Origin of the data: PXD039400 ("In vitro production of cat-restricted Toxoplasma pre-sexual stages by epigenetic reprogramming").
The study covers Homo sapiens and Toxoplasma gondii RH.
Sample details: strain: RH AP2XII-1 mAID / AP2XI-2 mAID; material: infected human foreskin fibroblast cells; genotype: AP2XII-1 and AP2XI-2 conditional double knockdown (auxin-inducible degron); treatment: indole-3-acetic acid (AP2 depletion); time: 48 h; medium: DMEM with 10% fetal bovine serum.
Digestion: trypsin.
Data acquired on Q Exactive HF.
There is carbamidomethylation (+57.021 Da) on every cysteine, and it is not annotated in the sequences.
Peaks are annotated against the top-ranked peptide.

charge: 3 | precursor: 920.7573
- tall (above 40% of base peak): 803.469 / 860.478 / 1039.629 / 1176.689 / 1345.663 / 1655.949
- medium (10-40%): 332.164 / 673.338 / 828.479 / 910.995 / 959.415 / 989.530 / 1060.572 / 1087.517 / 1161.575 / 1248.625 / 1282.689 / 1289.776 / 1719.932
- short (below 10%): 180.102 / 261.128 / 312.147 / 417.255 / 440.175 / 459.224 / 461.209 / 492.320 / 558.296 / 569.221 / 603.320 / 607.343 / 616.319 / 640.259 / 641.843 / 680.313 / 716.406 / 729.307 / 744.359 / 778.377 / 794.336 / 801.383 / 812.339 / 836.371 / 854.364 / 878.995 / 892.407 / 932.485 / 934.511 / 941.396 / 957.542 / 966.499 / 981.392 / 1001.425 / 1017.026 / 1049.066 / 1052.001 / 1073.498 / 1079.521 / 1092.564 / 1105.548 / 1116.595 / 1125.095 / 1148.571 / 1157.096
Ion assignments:
492.320 y4
607.343 y5
803.469 y7
989.530 y9
1161.575 y11
1248.625 y12
1345.663 y13
673.338 y13++
1052.001 y20++
1087.517 y21++
729.307 b7
440.175 b4-H2O
569.221 b5-H2O
640.259 b6-H2O
812.339 b8-H2O
959.415 b9-H2O
459.224 int. PVDF
558.296 int. PVDFV
Leading candidate: EAEQEAATFLSESPSGDGEPVDFVVK + a sodium ion in place of a proton (+21.982 Da) (site open), probability 40%
Precursor neutral mass: 2759.250 Da